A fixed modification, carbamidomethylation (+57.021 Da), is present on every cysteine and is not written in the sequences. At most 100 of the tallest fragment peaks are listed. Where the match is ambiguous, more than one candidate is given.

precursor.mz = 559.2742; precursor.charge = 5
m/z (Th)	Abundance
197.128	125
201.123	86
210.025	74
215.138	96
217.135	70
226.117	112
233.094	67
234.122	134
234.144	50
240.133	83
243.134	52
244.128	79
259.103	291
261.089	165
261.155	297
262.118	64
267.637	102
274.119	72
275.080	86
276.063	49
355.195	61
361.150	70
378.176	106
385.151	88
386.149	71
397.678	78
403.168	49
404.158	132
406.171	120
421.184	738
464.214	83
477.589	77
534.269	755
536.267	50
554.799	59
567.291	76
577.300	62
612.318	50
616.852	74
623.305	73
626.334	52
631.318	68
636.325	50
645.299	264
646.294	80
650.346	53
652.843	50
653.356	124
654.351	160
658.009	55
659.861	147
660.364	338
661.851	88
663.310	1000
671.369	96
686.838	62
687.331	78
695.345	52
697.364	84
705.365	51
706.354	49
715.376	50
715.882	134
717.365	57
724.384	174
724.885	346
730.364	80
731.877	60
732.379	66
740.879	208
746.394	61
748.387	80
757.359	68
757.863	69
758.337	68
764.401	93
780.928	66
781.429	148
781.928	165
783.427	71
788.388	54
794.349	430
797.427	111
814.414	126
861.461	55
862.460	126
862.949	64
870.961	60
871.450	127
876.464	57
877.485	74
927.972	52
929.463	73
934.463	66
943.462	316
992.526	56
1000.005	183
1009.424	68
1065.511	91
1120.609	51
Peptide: unidentified
Precursor neutral mass: 2791.335 Da

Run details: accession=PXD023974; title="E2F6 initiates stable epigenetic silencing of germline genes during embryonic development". Source organism: Mus musculus. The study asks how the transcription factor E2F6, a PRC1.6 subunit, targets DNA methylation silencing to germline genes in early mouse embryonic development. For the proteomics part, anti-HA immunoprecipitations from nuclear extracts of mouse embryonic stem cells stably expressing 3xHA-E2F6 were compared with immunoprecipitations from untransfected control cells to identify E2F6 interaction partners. Experimental condition: strain: E14TG2a embryonic stem cells; material: nuclear extract; genotype: 3xHA-E2F6 expressing; treatment: anti-HA immunoprecipitation. The mass spectrometer was Q Exactive Plus.